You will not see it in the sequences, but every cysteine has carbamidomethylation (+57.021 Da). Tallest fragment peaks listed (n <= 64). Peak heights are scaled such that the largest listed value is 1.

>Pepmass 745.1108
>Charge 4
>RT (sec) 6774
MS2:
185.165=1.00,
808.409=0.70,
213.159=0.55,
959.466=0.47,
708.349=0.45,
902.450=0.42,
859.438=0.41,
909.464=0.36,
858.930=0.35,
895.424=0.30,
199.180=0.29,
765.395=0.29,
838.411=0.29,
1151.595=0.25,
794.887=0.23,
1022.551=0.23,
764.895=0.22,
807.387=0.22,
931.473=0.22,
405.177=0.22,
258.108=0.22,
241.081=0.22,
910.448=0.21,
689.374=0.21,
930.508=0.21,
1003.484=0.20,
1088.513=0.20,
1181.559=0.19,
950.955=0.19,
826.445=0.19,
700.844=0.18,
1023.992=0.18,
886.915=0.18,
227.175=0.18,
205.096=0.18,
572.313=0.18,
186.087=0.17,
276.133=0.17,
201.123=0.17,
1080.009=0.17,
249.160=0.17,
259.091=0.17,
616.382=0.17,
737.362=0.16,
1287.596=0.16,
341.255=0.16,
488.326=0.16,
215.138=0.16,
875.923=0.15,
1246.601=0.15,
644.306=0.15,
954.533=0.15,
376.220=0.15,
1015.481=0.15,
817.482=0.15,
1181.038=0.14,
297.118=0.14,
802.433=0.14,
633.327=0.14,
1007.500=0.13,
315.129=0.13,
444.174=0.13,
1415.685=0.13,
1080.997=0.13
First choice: LVFGAEGQEENSTSICTAEHALETQKK 90%
Modified residues: only the fixed ones
Chemical formula: C125H201N35O47S
Error: +0.2 ppm
Matched intensity: 49%
Bond coverage: 12 of 26
Protein: Sulfide-quinone reductase (sqr, O67931)
Location: 109-135
Measured neutral mass: 2976.414 Da
Identified fragments: 185.165 is a2; 808.409 is y14^2; 213.159 is b2; 959.466 is y17^2; 708.349 is y12^2; 902.450 is y16^2; 859.438 is y15^2 M+1; 858.930 is y15^2; 765.395 is y13^2 M+1; 764.895 is y13^2; 405.177 is int(FGAE); 258.108 is int(GAE); 1088.513 is y19^2; 950.955 is y17-NH3^2; 1023.992 is y18^2; 276.133 is int(FGA); 1080.009 is y19-NH3^2; 954.533 is y8; 1015.481 is y18-NH3^2; 817.482 is y7; 1181.038 is y21^2; 297.118 is int(EGQ-H2O); 315.129 is int(EGQ); 444.174 is int(EGQE); 1415.685 is y12

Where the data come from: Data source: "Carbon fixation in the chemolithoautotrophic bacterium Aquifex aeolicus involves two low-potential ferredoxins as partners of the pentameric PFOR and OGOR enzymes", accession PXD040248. Derived from Aquifex aeolicus. Experimental condition: strain: VF5; material: cells; medium: SME mineral medium with thiosulfate under H2/CO2; time: late exponential phase; extract: total protein extract (5% SDS), S-Trap digestion. The peptides result from digestion with trypsin. Measured on Q Exactive (HCD).